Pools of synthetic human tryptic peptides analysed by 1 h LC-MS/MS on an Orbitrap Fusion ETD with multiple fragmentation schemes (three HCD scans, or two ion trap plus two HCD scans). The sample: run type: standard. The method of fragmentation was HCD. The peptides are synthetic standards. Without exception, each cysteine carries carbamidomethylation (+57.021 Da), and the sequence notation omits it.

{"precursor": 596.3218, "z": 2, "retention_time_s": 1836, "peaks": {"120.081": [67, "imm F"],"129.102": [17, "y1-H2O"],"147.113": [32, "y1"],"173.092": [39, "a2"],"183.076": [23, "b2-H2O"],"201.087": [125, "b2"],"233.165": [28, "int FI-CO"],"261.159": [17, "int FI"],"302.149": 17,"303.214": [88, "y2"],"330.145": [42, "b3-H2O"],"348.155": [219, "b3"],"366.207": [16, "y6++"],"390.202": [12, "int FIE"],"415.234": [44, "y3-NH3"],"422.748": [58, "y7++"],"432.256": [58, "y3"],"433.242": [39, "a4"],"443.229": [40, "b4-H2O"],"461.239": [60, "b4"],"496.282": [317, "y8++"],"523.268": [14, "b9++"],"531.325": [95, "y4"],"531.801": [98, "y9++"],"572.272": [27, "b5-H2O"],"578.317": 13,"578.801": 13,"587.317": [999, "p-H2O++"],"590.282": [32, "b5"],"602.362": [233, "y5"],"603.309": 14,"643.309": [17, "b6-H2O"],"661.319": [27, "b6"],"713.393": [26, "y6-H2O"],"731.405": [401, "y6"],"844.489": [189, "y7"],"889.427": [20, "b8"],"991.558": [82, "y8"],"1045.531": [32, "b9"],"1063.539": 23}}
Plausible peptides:
1. EAFIEAVERK (0.99)
PTMs: none; Chemical formula: C53H86N14O17; Monoisotopic mass: 1190.6295 Da; Bond coverage: 9 of 9; Precursor neutral mass: 1190.629 Da; Residues whose order the peaks leave open: none